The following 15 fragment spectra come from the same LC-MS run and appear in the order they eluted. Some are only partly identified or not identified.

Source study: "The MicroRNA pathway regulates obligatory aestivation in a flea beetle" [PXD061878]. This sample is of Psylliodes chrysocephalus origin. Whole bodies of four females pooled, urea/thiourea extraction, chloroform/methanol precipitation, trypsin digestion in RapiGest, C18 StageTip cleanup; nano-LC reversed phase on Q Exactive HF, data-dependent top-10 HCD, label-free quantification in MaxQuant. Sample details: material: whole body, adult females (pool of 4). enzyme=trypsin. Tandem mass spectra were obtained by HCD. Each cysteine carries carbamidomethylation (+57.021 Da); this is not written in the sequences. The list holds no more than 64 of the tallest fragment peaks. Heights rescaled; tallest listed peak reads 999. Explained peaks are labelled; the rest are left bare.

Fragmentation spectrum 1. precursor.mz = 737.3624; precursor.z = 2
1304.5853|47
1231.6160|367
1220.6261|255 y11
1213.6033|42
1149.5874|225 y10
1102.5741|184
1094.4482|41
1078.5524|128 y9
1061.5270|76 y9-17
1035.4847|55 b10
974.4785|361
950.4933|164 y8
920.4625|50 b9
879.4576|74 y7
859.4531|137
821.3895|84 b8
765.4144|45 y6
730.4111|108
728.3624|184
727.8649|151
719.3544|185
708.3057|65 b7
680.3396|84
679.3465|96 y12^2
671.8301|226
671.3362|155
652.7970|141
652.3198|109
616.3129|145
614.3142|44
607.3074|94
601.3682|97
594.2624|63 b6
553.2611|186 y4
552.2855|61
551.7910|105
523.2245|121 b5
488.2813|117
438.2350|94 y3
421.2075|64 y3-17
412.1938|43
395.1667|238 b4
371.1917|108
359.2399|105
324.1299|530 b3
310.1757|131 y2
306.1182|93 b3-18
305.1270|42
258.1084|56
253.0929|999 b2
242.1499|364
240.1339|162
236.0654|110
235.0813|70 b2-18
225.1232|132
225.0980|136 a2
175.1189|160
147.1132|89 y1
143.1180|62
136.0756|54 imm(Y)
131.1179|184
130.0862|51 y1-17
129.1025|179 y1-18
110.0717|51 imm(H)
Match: DHAAQANLVDQYK via the M+1 peak
Probability: 0.99

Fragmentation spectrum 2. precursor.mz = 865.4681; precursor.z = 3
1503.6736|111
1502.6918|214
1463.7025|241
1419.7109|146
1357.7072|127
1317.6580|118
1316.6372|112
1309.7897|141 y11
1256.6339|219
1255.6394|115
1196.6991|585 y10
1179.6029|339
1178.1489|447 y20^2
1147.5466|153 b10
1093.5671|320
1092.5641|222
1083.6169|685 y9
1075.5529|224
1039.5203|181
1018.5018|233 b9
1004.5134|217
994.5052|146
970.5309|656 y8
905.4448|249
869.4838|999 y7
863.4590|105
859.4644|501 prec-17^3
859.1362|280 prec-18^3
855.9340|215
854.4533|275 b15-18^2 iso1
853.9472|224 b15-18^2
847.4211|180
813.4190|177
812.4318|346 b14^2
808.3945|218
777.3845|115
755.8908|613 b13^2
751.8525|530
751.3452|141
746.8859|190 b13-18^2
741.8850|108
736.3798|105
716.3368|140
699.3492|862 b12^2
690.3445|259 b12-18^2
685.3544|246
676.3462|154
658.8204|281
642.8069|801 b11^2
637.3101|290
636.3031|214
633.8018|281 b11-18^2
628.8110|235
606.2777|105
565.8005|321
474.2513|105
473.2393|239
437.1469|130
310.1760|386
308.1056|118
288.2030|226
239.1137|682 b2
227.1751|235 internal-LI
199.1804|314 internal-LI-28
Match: HTPVRPNTDEHLILTPLIEQNR via the M+1 peak
Probability: 0.90

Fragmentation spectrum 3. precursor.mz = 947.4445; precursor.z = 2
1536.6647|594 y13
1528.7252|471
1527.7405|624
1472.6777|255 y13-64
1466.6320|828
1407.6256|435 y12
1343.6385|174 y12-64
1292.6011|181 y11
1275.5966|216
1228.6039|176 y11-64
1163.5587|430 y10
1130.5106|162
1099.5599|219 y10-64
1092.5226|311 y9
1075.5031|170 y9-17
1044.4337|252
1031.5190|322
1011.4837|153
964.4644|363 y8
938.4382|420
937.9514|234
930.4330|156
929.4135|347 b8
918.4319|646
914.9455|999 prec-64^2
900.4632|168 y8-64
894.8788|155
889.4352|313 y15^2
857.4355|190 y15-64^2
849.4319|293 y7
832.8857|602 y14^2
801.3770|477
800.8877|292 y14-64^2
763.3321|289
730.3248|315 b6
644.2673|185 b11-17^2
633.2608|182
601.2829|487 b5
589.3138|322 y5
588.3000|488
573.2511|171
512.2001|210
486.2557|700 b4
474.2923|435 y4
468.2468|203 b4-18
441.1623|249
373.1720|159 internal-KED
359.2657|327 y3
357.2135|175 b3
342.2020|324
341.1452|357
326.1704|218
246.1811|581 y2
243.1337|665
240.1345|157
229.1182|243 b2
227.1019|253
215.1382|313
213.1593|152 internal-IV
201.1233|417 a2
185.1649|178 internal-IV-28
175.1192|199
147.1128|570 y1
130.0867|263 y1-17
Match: DLKEDEAQDLM[Oxidation]DDIVK via the M+1 peak
Probability: 0.99

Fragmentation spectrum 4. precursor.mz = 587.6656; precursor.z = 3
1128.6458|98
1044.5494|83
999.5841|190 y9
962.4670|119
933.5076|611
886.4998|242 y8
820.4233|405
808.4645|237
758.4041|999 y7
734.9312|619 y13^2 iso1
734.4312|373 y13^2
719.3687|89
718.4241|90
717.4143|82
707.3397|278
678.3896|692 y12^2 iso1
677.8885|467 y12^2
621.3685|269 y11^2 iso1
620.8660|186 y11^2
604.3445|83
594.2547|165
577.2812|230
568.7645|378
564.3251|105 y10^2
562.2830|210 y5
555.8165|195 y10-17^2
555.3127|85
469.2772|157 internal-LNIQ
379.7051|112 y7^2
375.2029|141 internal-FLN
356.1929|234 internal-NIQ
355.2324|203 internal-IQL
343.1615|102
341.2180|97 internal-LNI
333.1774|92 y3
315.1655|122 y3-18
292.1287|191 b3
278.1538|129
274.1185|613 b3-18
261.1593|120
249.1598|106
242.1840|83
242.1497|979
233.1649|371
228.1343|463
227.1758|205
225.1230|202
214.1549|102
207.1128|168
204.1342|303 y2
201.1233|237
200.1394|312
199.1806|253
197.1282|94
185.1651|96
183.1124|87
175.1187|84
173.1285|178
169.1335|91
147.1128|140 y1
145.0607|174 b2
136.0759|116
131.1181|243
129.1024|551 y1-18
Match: GSFLNIQLKPVTQEGK via the M+2 peak
Probability: 0.99

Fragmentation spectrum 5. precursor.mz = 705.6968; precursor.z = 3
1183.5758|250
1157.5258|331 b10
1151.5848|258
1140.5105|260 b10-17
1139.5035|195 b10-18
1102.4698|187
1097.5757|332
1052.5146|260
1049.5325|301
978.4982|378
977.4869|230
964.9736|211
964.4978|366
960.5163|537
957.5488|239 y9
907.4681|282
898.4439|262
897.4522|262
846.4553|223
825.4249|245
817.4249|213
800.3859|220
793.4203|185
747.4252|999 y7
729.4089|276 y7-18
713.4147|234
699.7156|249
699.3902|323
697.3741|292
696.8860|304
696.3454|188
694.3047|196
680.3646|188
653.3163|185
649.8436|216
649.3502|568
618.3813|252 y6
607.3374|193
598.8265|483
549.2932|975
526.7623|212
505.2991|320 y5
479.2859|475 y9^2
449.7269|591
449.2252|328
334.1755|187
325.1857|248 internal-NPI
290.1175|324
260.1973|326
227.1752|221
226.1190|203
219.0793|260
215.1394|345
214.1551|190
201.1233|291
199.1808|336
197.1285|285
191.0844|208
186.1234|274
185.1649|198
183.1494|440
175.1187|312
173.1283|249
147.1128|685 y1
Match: EDQAIHYVSNPIEIGTTVK via the M+1 peak
Probability: 0.85
Could also be: other 0.15

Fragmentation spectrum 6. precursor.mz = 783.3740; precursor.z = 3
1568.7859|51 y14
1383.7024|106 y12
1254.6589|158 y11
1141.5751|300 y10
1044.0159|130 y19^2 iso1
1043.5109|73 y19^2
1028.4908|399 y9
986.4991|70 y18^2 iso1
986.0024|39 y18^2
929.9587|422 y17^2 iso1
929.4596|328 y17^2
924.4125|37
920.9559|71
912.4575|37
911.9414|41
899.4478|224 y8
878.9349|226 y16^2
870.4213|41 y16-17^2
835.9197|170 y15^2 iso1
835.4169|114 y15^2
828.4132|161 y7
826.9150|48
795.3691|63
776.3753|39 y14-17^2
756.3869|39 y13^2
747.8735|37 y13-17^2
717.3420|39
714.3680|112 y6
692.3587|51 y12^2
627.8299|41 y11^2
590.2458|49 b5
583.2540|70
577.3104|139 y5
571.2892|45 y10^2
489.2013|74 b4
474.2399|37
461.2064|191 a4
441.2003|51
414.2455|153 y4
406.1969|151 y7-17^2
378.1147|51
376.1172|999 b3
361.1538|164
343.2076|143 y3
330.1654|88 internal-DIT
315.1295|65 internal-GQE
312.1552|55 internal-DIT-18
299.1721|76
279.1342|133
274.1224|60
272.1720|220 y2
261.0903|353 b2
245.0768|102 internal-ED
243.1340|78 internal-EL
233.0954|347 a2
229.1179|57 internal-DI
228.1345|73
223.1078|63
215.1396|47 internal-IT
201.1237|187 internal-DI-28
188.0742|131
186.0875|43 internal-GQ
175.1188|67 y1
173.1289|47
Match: MEDITSTGQELIEANHYAAPR via the M+2 peak
Probability: 0.99

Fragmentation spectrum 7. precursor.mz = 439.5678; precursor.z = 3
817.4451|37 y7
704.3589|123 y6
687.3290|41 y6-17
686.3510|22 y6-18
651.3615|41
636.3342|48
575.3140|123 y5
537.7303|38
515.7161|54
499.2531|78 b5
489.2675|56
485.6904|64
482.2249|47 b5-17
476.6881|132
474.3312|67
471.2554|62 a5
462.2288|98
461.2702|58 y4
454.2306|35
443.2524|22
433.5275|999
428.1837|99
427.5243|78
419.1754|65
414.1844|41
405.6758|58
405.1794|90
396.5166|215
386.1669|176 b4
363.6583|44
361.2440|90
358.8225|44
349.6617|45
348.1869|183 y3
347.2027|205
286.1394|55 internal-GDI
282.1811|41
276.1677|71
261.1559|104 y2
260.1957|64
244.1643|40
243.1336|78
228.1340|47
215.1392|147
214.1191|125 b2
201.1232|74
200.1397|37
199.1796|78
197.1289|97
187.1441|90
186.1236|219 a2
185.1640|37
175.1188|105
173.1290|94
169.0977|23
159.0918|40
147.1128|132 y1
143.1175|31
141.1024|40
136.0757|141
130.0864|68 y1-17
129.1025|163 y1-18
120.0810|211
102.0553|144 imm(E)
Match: NVGDILENLSNK via the M+1 peak
Probability: 0.99

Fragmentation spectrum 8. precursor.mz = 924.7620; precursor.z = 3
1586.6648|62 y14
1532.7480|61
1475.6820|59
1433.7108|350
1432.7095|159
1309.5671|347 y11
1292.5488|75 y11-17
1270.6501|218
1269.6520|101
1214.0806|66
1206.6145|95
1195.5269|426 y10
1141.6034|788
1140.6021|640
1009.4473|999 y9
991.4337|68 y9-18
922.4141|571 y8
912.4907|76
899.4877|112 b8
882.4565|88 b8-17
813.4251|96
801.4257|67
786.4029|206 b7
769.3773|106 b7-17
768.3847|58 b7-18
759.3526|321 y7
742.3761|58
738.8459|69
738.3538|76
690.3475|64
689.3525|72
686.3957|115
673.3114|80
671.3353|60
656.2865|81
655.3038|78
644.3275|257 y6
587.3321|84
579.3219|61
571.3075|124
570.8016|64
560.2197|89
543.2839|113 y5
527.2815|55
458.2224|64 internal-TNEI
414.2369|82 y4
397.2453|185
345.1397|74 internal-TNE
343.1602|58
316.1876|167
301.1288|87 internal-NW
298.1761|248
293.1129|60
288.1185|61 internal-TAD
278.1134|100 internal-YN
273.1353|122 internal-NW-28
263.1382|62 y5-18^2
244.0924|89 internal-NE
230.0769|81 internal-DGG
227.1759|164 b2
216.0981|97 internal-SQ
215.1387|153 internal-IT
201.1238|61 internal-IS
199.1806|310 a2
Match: IISQTNEITADGGYNWSYDTEN[Ammonia-loss]GIK
Probability: 0.70
Could also be: other 0.30

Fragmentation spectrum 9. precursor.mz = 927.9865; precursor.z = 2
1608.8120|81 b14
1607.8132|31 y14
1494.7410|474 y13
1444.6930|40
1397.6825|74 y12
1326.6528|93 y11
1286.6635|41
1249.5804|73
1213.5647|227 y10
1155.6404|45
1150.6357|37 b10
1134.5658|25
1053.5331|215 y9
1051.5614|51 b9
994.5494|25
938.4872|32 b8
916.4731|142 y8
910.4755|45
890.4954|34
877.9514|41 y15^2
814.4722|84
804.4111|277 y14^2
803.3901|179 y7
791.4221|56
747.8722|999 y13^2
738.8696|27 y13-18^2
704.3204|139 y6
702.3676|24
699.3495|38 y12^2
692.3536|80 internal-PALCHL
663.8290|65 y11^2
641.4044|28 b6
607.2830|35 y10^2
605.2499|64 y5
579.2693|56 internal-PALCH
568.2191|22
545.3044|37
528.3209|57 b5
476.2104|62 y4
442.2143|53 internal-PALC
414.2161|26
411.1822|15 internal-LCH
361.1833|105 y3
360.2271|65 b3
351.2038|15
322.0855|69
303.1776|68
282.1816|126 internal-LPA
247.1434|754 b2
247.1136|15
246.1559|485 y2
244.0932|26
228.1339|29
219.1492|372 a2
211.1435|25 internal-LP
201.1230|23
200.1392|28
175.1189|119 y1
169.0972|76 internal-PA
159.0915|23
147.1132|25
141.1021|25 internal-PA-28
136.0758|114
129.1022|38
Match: VFLPALCHLVVEDDAR via the M+1 peak
Probability: 0.99

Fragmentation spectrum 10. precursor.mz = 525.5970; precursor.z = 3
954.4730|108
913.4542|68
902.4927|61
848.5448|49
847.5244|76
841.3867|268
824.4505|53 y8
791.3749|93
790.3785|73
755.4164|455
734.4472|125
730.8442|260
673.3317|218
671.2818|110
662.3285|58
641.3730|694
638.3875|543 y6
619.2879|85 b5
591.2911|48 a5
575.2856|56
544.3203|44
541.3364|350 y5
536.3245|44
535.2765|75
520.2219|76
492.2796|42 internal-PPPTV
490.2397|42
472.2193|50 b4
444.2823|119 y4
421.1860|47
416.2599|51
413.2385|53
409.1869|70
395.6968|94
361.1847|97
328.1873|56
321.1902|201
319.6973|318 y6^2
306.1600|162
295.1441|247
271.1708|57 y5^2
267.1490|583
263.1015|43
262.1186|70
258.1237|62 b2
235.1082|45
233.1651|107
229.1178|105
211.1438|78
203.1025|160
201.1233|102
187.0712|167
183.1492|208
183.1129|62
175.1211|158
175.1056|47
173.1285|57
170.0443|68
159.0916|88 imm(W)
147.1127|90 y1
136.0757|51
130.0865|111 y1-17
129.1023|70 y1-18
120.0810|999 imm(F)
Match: WAVDFMGEPPPTVK via the M+1 peak
Probability: 0.99

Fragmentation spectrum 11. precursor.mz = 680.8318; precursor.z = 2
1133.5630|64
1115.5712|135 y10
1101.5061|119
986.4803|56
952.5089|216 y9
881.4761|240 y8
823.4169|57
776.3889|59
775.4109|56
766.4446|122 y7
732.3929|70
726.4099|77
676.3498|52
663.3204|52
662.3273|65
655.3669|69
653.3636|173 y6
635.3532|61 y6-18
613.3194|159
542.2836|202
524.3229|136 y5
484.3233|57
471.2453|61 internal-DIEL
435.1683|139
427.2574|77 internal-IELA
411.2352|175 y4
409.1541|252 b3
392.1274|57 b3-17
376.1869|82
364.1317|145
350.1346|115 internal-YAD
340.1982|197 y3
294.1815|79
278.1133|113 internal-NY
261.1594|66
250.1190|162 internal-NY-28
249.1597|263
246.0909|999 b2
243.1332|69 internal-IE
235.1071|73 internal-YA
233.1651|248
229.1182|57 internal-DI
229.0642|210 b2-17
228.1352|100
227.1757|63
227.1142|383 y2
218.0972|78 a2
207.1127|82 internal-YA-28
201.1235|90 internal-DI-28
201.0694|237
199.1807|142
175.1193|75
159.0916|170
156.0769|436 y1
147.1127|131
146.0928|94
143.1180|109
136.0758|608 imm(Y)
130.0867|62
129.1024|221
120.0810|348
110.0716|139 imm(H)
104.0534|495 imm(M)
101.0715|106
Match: MNYADIELAIAH
Probability: 0.99

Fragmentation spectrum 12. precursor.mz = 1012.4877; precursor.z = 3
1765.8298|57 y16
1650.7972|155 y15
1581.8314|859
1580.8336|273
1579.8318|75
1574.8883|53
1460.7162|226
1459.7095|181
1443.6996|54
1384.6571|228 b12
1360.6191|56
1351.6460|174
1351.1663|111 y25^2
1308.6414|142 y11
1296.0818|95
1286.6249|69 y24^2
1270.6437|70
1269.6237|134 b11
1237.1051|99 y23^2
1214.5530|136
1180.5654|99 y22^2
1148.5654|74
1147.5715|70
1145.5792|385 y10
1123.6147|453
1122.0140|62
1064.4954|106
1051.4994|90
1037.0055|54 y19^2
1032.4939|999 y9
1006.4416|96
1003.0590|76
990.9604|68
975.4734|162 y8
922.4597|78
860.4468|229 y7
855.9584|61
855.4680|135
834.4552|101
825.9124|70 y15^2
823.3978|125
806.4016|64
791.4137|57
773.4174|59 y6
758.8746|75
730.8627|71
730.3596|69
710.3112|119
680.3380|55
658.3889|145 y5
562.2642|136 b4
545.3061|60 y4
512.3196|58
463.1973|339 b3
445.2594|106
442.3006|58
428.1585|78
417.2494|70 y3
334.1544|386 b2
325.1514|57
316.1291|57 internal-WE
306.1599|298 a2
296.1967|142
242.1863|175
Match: FWEVISAEHGIDPSGTYIGDSDLQLER via the M+1 peak
Probability: 0.99

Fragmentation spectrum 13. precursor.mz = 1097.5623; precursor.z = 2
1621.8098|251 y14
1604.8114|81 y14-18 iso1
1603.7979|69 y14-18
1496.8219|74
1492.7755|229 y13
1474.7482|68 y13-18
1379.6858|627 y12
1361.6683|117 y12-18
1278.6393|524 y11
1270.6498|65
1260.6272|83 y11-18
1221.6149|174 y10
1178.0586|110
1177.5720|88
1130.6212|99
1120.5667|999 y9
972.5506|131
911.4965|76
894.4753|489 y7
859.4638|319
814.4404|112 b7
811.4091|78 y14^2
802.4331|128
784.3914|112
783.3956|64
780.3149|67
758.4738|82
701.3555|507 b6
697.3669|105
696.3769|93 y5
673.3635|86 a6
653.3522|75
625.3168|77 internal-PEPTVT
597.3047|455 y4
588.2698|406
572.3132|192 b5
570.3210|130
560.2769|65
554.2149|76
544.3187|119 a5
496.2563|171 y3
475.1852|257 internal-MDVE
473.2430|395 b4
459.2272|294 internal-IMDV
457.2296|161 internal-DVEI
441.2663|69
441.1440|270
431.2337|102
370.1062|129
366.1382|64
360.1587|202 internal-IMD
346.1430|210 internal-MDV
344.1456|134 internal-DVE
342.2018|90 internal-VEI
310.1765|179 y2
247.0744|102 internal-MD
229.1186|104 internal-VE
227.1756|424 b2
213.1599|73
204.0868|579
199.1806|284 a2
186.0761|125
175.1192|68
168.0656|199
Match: IIMDVEITGTPEPTVTWYK via the M+1 peak
Probability: 0.99

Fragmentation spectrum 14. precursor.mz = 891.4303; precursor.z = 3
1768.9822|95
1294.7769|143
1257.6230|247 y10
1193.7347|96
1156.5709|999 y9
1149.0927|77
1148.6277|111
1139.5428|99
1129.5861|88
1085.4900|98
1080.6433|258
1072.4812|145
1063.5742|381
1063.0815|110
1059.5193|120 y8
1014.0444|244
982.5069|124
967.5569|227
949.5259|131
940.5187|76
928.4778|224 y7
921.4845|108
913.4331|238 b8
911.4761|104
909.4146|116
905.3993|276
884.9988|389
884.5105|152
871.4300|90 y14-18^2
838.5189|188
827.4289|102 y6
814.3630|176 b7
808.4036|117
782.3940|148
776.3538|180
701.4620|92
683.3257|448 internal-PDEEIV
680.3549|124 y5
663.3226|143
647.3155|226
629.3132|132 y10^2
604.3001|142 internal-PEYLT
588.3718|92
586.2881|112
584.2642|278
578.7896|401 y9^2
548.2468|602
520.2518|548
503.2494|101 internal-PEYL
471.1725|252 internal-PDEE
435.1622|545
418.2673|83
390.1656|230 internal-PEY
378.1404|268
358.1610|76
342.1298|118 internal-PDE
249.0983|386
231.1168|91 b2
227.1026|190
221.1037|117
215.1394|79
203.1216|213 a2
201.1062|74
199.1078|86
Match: VMPDEEIVPEYLTPMTFQEYLK
Probability: 0.90

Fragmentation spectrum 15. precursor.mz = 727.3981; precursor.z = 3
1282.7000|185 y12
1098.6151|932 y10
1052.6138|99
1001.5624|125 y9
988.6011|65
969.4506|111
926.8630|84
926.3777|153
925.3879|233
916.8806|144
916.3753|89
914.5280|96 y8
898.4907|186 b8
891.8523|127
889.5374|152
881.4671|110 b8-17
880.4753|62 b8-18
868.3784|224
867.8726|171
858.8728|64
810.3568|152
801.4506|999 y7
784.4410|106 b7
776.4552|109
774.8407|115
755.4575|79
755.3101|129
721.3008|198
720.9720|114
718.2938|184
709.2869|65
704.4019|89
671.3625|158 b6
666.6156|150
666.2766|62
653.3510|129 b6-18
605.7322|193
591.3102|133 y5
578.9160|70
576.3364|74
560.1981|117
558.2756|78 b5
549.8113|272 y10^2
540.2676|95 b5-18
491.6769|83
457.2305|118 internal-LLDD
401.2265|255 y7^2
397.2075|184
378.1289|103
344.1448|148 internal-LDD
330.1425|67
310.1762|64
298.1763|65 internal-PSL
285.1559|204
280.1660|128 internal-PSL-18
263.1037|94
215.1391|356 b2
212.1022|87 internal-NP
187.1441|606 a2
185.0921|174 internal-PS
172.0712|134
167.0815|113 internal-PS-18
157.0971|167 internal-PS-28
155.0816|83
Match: TLLDDLLNPSPSLPLS[Formyl]SITR
Probability: 0.35
Could also be: TLLDDLLNPSPSLPLSS[Formyl]ITR 0.35; TLLDDLLNPSPSLPLSSIT[Formyl]R 0.15
These differ only in where the modification sits.